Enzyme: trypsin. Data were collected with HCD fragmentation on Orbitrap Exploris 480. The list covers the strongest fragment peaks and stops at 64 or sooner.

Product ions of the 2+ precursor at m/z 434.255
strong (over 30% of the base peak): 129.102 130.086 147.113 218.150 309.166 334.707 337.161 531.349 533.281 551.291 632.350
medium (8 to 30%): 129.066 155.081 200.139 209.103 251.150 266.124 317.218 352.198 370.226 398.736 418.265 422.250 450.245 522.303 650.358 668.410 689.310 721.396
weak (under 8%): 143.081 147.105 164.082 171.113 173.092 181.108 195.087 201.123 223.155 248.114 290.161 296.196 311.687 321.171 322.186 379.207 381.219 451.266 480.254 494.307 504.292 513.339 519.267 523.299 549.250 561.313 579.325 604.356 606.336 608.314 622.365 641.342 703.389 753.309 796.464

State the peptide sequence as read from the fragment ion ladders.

The precursor, m/z 434.255 with charge state 2+, has neutral mass 866.495 Da.

From the C-terminus, the y series, with water plus one proton (19.018) as its origin:
y1 147.113: +128.095 = K
y2 218.150: +71.037 = A
y3 317.218: +99.068 = V
y4 418.265: +101.047 = T
y5 531.349: +113.084 = L/I
y6 668.410: +137.061 = H
y? 796.464: +128.054 = a gap that could be Q, or A + G
Going from the last y ion to the whole peptide (MH+): 71.04 = A

b ions in order from the N-terminus, measured from a proton (1.007):
b? 129.066: +128.059 = a gap that could be Q, or A + G
b? 337.161: +208.095 = a gap that could be A + H
b? 450.245: +113.084 = L/I
b? 551.291: +101.046 = T
b? 650.358: +99.067 = V
b? 721.396: +71.038 = A
Final b -> MH+ less water: 128.10 = K

Joining the ladders at b 129.066 and y 796.464: 57.02 = G
Joining the ladders at b 129.066 and y 668.410: 71.03 = A

It matches AGAHLTVAK, which is 866.497 Da by calculation. Caveat: nothing in these steps tells L from I.

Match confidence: high
Fragment ions: 129.102 (y1-18), 147.113 (y1), 130.086 (y1-17), 218.150 (y2), 334.707 (y6(2+)), 551.291 (b6), 632.350 (b7-18), 531.349 (y5), 337.161 (b4), 309.166 (a4), 533.281 (b6-18), 398.736 (y8(2+)), 650.358 (b7), 450.245 (b5), 422.250 (a5), 129.066 (b2), 418.265 (y4), 370.226 (y7(2+)), 668.410 (y6), 200.139 (y2-18), 251.150 (HL internal), 721.396 (b8), 209.103 (AH internal), 266.124 (GAH internal), 317.218 (y3), 352.198 (b8-18(2+)), 523.299 (a6), 181.108 (AH-28 internal), 223.155 (HL-28 internal), 322.186 (AHL internal), 201.123 (y2-17), 796.464 (y8), 622.365 (a7), 451.266 (HLTV internal), 171.113 (VA internal), 513.339 (y5-18), 703.389 (b8-18), 379.207 (GAHL internal)